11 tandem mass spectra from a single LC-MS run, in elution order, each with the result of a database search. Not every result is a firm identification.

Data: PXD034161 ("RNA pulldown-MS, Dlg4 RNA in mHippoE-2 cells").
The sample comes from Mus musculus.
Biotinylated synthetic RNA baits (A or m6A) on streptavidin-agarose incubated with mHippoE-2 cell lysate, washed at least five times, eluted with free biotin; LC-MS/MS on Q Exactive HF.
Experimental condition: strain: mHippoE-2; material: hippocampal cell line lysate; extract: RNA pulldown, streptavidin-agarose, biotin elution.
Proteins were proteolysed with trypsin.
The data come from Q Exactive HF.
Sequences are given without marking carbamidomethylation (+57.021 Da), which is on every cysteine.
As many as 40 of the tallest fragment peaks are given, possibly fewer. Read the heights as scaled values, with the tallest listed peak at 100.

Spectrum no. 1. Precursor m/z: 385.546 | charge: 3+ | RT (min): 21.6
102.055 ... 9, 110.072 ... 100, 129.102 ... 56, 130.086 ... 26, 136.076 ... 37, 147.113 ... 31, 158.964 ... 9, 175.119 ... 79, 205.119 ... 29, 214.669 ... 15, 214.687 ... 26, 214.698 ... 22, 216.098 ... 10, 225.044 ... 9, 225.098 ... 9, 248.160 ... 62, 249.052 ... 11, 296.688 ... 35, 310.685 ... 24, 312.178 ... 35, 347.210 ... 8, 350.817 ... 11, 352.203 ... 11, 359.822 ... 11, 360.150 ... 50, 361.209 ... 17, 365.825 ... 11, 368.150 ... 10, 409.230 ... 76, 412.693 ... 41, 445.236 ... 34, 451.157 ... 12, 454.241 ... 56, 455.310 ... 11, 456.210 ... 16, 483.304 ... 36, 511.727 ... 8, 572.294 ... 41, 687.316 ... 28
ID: IRGGVHTADTK (likely)
Precursor neutral mass: 1153.616 Da
Identified fragments:
- 110.072: Imm-H
- 129.102: y1-18
- 130.086: y1-17
- 147.113: y1
- 248.160: y2
- 310.685: b6^2
- 352.203: b7-18^2
- 361.209: b7^2
- 445.236: b9-18^2
- 454.241: b9^2
- 455.310: a5
- 483.304: b5

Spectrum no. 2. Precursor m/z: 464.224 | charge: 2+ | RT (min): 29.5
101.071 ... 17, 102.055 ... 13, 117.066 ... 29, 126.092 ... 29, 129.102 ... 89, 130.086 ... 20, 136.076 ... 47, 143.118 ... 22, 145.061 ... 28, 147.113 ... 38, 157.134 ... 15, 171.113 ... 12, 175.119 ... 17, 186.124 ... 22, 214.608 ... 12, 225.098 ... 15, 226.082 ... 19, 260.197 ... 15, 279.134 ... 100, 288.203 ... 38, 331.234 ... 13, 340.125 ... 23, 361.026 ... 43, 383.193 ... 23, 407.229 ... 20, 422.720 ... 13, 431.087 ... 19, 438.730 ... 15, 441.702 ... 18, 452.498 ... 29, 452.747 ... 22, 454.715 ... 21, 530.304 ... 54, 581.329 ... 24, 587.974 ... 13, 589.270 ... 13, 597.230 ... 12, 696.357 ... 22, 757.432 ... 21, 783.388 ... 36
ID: not identified
Precursor neutral mass: 926.433 Da

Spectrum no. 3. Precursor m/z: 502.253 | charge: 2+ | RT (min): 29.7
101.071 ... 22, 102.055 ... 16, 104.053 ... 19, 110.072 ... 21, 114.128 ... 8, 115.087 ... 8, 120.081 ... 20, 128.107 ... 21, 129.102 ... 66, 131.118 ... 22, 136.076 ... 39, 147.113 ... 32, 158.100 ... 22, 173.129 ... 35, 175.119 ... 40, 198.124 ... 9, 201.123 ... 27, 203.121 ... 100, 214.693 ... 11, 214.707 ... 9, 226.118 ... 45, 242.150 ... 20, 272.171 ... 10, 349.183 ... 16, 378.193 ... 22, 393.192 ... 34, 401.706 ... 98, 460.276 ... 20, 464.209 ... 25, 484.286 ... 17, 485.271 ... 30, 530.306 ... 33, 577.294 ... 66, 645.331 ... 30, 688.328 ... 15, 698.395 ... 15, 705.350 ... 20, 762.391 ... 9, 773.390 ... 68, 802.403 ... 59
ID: MVQDLQNR (likely)
Precursor neutral mass: 1002.491 Da
Identified fragments:
- 101.071: Imm-Q
- 104.053: Imm-M
- 175.119: y1
- 203.121: a2
- 378.193: y6-18^2
- 530.306: y4
- 645.331: y5
- 773.390: y6
Looks chimeric with: VTPQIDSSR (2+, m/z 501.76): b2 201.123, y3 349.183, y4 464.209, y5 577.294, y6 705.350, y7 802.403

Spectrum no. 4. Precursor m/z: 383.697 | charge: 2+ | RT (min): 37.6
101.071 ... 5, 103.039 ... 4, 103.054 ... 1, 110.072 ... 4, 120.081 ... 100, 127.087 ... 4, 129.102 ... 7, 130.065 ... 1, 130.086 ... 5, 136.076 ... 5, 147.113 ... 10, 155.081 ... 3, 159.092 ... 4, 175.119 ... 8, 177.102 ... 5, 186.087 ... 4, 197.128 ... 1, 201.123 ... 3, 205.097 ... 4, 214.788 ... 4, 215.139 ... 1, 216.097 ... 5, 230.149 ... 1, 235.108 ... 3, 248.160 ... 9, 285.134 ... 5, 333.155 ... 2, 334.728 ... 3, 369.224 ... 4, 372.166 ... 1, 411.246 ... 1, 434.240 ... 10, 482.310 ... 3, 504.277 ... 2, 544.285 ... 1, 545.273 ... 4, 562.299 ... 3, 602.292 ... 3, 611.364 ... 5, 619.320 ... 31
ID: no confident match
Precursor neutral mass: 765.379 Da

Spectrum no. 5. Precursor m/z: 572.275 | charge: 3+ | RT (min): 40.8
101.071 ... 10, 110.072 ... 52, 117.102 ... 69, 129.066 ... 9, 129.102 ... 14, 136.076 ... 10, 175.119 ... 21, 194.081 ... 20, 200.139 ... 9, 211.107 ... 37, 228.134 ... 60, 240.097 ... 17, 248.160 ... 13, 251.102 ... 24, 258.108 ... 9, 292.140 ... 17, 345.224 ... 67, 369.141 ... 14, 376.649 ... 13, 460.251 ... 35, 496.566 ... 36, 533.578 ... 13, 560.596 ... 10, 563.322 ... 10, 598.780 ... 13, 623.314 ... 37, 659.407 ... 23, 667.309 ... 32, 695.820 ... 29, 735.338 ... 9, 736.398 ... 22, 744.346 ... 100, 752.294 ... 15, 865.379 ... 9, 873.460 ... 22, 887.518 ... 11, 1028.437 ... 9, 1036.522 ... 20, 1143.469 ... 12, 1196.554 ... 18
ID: not identified
Precursor neutral mass: 1713.803 Da

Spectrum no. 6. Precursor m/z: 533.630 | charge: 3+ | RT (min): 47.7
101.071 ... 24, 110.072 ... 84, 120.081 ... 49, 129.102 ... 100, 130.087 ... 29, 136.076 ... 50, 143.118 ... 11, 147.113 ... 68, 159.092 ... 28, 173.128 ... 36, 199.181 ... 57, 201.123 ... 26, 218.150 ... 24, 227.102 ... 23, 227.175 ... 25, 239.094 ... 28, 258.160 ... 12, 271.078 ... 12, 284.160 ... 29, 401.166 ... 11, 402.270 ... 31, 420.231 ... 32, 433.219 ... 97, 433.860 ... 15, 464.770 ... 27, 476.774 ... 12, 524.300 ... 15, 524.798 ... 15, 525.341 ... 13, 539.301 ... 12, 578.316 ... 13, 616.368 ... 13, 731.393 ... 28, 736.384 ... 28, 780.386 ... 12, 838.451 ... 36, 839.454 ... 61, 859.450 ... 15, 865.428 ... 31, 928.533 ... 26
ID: no peptide assigned
Precursor neutral mass: 1597.868 Da

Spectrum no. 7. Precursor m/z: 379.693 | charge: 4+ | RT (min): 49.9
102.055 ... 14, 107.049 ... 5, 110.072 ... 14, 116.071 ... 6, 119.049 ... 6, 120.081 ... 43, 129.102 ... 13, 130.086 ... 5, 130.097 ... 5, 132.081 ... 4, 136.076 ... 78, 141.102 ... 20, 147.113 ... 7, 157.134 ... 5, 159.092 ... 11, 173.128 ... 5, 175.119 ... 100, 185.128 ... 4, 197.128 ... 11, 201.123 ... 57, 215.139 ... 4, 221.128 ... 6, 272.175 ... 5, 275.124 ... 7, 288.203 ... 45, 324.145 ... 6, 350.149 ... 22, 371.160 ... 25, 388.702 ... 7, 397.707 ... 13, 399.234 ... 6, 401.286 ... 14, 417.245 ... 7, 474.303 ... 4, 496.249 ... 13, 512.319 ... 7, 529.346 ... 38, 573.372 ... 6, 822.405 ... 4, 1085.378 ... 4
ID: no peptide assigned
Precursor neutral mass: 1514.743 Da

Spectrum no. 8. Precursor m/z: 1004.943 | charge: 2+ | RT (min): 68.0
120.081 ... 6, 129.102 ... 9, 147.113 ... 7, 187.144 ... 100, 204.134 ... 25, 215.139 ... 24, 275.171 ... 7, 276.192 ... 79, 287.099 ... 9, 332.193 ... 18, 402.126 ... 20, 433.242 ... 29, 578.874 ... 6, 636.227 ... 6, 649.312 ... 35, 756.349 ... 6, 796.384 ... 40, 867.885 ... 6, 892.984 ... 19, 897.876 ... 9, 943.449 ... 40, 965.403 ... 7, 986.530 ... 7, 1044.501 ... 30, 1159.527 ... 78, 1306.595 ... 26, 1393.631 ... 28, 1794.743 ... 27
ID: LTTVEM(+15.99)M(+15.99)ASHMYASYNK (unlikely); alternatively LTTVEMM(+15.99)ASHM(+15.99)YASYNK (unlikely); alternatively LTTVEM(+15.99)MASHM(+15.99)YASYNK (unlikely)
Precursor neutral mass: 2007.871 Da
Identified fragments for the leading candidate:
- 129.102: y1-18
- 147.113: y1
- 187.144: a2
- 215.139: b2
- 897.876: y15^2
- 1794.743: y15

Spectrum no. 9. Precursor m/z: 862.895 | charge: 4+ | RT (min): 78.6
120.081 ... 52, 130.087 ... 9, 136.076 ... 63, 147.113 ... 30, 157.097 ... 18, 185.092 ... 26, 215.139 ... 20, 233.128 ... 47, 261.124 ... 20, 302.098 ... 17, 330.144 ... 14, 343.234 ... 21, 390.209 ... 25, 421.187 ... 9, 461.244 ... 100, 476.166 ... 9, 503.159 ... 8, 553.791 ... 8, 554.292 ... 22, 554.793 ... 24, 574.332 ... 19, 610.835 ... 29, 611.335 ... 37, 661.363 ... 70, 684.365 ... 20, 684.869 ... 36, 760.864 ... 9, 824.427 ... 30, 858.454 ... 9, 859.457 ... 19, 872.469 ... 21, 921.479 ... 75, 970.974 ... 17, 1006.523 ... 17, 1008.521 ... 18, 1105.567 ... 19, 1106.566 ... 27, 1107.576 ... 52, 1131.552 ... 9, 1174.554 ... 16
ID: unknown
Precursor neutral mass: 3447.551 Da

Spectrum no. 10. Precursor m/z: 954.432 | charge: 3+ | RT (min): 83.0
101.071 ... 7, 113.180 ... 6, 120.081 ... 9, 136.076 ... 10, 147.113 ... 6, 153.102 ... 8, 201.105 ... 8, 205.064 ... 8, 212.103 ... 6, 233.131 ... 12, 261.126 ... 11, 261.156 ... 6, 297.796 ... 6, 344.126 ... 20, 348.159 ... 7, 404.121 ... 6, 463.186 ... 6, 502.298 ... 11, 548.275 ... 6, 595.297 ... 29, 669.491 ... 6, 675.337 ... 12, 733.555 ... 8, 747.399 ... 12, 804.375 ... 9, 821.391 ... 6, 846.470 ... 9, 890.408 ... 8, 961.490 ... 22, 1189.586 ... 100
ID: no confident match
Precursor neutral mass: 2860.274 Da

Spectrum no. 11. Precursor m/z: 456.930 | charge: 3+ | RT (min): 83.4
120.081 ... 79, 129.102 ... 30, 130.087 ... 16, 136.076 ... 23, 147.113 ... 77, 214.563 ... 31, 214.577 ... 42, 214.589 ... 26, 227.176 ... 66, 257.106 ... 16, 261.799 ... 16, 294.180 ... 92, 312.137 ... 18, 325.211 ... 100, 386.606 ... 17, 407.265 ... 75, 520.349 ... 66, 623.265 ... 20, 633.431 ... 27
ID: no confident match
Precursor neutral mass: 1367.768 Da